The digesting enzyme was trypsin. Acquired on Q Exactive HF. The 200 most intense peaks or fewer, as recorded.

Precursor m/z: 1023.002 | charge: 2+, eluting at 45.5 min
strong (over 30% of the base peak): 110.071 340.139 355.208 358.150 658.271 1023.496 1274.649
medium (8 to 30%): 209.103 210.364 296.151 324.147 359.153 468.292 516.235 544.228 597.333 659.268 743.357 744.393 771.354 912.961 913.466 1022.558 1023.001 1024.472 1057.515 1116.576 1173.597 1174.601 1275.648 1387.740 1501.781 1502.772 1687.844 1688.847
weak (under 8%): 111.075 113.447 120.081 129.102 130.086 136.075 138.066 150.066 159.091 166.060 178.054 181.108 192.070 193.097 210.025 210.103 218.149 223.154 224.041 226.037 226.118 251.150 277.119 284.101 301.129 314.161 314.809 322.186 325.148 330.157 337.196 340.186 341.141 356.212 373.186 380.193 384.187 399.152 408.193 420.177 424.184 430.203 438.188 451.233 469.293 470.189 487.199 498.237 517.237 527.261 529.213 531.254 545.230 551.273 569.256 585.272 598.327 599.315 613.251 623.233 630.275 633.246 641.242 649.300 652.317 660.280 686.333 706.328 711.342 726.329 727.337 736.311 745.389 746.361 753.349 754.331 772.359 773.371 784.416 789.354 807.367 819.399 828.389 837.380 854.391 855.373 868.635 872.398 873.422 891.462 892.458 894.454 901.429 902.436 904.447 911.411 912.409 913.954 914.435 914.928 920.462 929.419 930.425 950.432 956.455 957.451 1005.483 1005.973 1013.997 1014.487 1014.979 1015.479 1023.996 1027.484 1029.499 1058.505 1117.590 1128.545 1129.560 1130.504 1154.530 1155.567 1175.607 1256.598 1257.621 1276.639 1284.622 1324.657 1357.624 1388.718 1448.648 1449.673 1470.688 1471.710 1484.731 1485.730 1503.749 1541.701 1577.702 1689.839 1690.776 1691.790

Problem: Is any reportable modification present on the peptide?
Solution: Modifications to report: none.

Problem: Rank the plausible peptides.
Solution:
1. GYHWNITGPQFFELHAK (confidence 0.99)

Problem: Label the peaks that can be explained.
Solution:
- y2, 218.149
- y3, 355.208
- y4, 468.292
- y5, 597.333
- y6, 744.393
- y7, 891.462
- y9, 1116.576
- y10, 1173.597
- y11, 1274.649
- y12, 1387.740
- y13, 1501.781
- y14, 1687.844
- y15^2, 912.961
- b3, 358.150
- b4, 544.228
- b5, 658.271
- b6, 771.354
- b7, 872.398
- b8, 929.419
- b10, 1154.530
- b12, 1448.648
- b13, 1577.702
- b13^2, 789.354
- b14, 1690.776
- b15^2, 914.435
- y1-18, 129.102
- y1-17, 130.086
- y3-18, 337.196
- y11-17, 1257.621
- y13-17, 1484.731
- y15-17^2, 904.447
- b3-18, 340.139
- b5-17, 641.242
- b6-18, 753.349
- b6-17, 754.331
- b7-18, 854.391
- b7-17, 855.373
- b8-18, 911.411
- b10-17^2, 569.256
- b14-17^2, 837.380
- a2, 193.097
- a3, 330.157
- a4, 516.235
- a5, 630.275
- a6, 743.357
- a8, 901.429
- prec-18^2, 1013.997
- prec-17^2, 1014.487
- prec^2, 1023.001
- internal HA-28, 181.108
- internal HA, 209.103
- internal LH-28, 223.154
- internal PQ, 226.118
- internal LH, 251.150
- internal FE, 277.119
- internal HW-28, 296.151
- internal YH, 301.129
- internal LHA, 322.186
- internal HW, 324.147
- internal PQF, 373.186
- internal ELH, 380.193
- internal TGPQ, 384.187
- internal FFE, 424.184
- internal HWN, 438.188
- internal FELH, 527.261
- internal HWNI, 551.273
- internal PQFFE, 649.300
- imm H, 110.071
- imm F, 120.081
- imm Y, 136.075
- imm W, 159.091
- imm H M+1, 111.075
- internal HW M+1, 325.148
- b3-18 M+1, 341.141
- y3 M+1, 356.212
- b3 M+1, 359.153
- y4 M+1, 469.293
- a4 M+1, 517.237
- b4 M+1, 545.230
- b6 M+1, 772.359
- y7 M+1, 892.458
- a8 M+1, 902.436
- b8-18 M+1, 912.409
- y15^2 M+1, 913.466
- b15^2 M+1, 914.928
- b8 M+1, 930.425
- prec^2 M+1, 1023.496
- prec^2 M+2, 1023.996
- y10 M+1, 1174.601
- y10 M+2, 1175.607
- y11 M+1, 1275.648
- y13-17 M+1, 1485.730
- y13 M+1, 1502.772
- y14 M+1, 1688.847
- y14 M+2, 1689.839
- b14 M+1, 1691.790

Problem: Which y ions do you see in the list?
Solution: y2, y3, y4, y5, y6, y7, y9, y10, y11, y12, y13, y14 and y15.